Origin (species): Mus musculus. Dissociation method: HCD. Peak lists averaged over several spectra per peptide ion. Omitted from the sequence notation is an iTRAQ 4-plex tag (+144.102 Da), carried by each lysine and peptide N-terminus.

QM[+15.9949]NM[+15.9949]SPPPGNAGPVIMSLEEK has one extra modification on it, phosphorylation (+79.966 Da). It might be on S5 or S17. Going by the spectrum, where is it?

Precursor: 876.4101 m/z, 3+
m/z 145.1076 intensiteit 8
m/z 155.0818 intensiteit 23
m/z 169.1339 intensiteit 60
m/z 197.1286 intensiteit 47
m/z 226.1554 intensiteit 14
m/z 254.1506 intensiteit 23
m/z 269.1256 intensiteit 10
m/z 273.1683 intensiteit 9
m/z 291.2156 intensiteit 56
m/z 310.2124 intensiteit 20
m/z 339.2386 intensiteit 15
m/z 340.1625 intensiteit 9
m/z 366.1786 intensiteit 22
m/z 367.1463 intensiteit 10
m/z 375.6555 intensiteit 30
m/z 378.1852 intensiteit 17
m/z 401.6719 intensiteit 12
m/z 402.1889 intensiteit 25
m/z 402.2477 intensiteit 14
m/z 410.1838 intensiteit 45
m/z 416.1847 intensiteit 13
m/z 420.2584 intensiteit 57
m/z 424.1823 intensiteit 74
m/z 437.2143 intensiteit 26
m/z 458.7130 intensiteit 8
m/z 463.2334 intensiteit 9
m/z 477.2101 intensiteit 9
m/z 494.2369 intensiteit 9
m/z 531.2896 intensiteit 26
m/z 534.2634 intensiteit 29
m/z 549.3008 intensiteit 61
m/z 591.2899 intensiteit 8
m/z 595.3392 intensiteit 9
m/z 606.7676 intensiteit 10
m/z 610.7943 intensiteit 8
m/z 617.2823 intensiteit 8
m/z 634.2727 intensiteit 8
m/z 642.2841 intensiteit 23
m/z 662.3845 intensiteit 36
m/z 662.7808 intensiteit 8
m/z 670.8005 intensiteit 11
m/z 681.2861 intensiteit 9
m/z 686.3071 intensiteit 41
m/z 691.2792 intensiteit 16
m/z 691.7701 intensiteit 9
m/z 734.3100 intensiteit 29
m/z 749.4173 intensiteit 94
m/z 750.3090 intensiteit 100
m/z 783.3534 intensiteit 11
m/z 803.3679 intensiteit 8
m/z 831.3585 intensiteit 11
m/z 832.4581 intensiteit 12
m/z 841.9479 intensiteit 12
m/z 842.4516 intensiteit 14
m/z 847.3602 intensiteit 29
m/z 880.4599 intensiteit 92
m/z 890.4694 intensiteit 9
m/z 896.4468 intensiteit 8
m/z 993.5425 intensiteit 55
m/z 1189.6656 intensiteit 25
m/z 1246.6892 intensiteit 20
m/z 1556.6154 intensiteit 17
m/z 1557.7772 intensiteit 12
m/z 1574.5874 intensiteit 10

Site: S5. Peptide: QM[+15.9949]NM[+15.9949]S[+79.9663]PPPGNAGPVIMSLEEK. Putting the modification on S5 matches y5 at 749.4173, y6 at 880.4599 and y7 at 993.5425; putting it on S17 does not.

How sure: 99%
Peak annotations: 145.11 cleaved tag, 155.08 int(PG), 169.13 int(PV-CO), 197.13 int(PV), 254.15 int(GPV), 269.13 int(PGN), 273.17 b1, 291.22 y1, 310.21 int(PVI), 340.16 int(PGNA), 366.18 int(PPGN), 402.19 b2-H2O, 402.25 y2-H2O, 420.26 y2, 437.21 int(PPGNA), 463.23 int(PPPGN), 494.24 int(PPGNAG), 531.29 y3-H2O, 534.26 int(PPPGNA), 549.30 y3, 595.34 y9^2+, 617.28 b4-CH4SO, 662.38 y4, 681.29 b4, 749.42 y5, 750.31 b5-H3PO4, 841.95 y15^2+, 842.45 y15^2+ M+1, 847.36 b6-H3PO4, 880.46 y6, 890.47 y16^2+, 993.54 y7, 1189.67 y9, 1246.69 y10